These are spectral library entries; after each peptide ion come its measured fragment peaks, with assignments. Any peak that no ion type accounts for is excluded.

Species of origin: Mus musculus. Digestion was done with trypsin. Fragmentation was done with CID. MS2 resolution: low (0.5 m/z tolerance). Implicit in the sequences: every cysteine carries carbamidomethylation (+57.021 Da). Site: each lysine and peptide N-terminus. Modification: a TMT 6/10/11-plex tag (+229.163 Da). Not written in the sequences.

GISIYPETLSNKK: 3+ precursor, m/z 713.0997
MZ: 287.25, RelativeIntensity: 5, label: b1+
MZ: 372.30, RelativeIntensity: 9, label: a2+
MZ: 376.20, RelativeIntensity: 17, label: y1+
MZ: 400.31, RelativeIntensity: 14, label: b2+
MZ: 467.69, RelativeIntensity: 25, label: y4++
MZ: 487.25, RelativeIntensity: 9, label: b3+
MZ: 524.22, RelativeIntensity: 15, label: y5++
MZ: 574.90, RelativeIntensity: 48, label: y6++
MZ: 582.40, RelativeIntensity: 6, label: b4-H2O+
MZ: 600.22, RelativeIntensity: 23, label: b4+
MZ: 687.82, RelativeIntensity: 55, label: y8++
MZ: 702.88, RelativeIntensity: 10, label: b11++
MZ: 707.15, RelativeIntensity: 100, label: p-H2O+++
MZ: 763.20, RelativeIntensity: 55, label: b5+
MZ: 764.26, RelativeIntensity: 9, label: b5+ iso1
MZ: 769.38, RelativeIntensity: 57, label: y9++
MZ: 860.49, RelativeIntensity: 6, label: b6+
MZ: 869.49, RelativeIntensity: 48, label: y11++
MZ: 881.62, RelativeIntensity: 22, label: b12++
MZ: 926.06, RelativeIntensity: 9, label: y12++
MZ: 934.55, RelativeIntensity: 16, label: y4+
MZ: 989.58, RelativeIntensity: 49, label: b7+
MZ: 1072.50, RelativeIntensity: 5, label: b8-H2O+
Estimated confidence: confident

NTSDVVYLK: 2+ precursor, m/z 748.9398
MZ: 344.15, RelativeIntensity: 12, label: b1+
MZ: 376.34, RelativeIntensity: 34, label: y1+ or y4++
MZ: 445.25, RelativeIntensity: 10, label: b2+
MZ: 489.29, RelativeIntensity: 22, label: y2+
MZ: 619.18, RelativeIntensity: 7, label: a4+
MZ: 647.17, RelativeIntensity: 100, label: b4+
MZ: 652.37, RelativeIntensity: 31, label: y3+
MZ: 734.47, RelativeIntensity: 20, label: y4-NH3+
MZ: 751.33, RelativeIntensity: 12, label: y4+
MZ: 845.32, RelativeIntensity: 23, label: b6+
MZ: 850.40, RelativeIntensity: 49, label: y5+
MZ: 1008.40, RelativeIntensity: 12, label: b7+
MZ: 1052.55, RelativeIntensity: 11, label: y7+
MZ: 1121.54, RelativeIntensity: 11, label: b8+
Estimated confidence: confident